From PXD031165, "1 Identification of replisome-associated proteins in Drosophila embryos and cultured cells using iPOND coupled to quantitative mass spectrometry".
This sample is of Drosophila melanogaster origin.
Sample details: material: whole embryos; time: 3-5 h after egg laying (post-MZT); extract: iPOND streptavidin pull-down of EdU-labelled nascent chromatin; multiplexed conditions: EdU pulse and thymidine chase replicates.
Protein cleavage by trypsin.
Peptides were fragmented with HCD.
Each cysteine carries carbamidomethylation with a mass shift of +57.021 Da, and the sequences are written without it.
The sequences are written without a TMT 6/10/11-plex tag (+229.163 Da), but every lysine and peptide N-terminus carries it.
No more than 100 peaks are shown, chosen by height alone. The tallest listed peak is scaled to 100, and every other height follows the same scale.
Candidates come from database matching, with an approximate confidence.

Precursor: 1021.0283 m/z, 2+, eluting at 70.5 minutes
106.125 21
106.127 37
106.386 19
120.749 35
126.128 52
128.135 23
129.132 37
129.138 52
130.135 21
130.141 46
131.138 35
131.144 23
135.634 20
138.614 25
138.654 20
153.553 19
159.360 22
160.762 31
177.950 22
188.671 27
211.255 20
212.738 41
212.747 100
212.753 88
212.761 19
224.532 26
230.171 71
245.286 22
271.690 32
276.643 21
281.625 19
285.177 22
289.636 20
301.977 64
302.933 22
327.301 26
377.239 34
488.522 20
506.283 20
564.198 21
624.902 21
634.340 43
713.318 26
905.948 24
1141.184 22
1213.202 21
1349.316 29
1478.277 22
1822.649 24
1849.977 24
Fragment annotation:
126.128: reporter ion
128.135: reporter ion
129.132: reporter ion
129.138: reporter ion
130.135: reporter ion
130.141: reporter ion
131.138: reporter ion
131.144: reporter ion
230.171: tag ion
377.239: b1
506.283: b2
634.340: b3
Top hit: FEQISADNDEVTSK (60%)